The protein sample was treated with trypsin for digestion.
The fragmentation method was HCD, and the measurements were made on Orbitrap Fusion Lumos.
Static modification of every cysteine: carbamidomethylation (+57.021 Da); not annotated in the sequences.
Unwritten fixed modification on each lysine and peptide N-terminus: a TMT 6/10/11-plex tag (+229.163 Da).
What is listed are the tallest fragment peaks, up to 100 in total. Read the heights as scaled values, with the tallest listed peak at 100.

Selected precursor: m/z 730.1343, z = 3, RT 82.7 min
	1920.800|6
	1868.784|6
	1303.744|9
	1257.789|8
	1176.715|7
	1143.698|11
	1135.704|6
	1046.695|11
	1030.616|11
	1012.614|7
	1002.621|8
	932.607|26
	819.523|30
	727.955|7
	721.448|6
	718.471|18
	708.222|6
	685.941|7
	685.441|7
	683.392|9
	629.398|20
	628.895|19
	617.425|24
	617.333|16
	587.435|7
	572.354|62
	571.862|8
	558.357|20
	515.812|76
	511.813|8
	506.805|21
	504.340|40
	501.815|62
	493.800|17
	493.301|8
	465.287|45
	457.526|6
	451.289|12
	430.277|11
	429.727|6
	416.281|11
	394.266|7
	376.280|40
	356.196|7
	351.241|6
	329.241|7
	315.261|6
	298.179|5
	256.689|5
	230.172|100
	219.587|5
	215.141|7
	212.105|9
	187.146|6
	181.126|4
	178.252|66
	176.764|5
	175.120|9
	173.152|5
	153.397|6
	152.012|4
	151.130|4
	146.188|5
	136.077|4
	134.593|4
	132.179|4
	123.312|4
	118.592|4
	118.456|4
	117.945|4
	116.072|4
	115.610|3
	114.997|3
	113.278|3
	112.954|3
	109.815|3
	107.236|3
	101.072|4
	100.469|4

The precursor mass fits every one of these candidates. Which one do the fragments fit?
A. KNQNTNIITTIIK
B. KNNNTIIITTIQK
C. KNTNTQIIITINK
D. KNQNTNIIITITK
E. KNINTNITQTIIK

(B)
b and y ion matches: 3 for A, 15 for B, 3 for C, 3 for D and 8 for E.

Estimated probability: 0.99
Ions assigned: {"Q immonium": 101.07, "internal-TI-CO": 187.15, "internal-TI": 215.14, "whole tag": 230.17, "b2^2": 351.24, "y1": 376.28, "b4^2": 465.29, "y2": 504.34, "b5-H2O^2": 506.81, "b5^2": 515.81, "b6^2": 572.35, "b1": 587.44, "y3": 617.43, "b7^2": 628.90, "b7^2 iso1": 629.40, "b8^2": 685.44, "b8^2 iso1": 685.94, "y4": 718.47, "y5": 819.52, "y6": 932.61, "a5": 1002.62, "b5-H2O": 1012.61, "b5": 1030.62, "b6": 1143.70}